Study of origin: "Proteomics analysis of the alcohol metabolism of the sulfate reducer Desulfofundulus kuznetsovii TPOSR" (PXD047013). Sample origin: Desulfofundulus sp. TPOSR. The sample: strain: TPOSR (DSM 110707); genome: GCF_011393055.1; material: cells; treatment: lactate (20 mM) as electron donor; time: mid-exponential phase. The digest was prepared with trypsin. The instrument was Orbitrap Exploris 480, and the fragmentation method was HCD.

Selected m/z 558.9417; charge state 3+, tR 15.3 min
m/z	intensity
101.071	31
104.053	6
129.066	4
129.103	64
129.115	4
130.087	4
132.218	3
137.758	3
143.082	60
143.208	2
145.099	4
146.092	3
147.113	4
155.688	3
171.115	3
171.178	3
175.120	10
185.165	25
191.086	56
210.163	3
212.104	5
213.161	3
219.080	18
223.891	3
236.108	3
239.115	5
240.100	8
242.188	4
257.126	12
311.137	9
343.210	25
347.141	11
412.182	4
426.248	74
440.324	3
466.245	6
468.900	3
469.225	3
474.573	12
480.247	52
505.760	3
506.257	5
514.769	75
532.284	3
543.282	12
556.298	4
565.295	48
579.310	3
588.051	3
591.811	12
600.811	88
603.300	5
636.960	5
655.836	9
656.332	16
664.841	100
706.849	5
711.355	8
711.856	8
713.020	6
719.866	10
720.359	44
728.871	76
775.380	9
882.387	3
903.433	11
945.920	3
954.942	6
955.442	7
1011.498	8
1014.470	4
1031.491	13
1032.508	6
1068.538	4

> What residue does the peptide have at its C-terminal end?
Arginine (R)

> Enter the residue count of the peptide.
Length: 15 residues.

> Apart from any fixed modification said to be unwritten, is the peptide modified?
Nope.

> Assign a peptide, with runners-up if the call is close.
SMQQATPSRFDGPPR, probability 99%

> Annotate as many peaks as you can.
{"immonium Q": 101.071, "immonium M": 104.053, "immonium R": 129.115, "y1": 175.120, "a2": 191.086, "b2": 219.080, "internal QQ": 257.126, "b3": 347.141, "y4": 426.248, "y8(2+)": 466.245, "y9-H2O(2+)": 505.760, "y9-NH3(2+)": 506.257, "y9(2+)": 514.769, "y10(2+)": 565.295, "y11-H2O(2+)": 591.811, "y11(2+)": 600.811, "y12-H2O(2+)": 655.836, "y12-NH3(2+)": 656.332, "y12(2+)": 664.841, "y13-H2O(2+)": 719.866, "y13-NH3(2+)": 720.359, "y13(2+)": 728.871, "y9-NH3": 1011.498}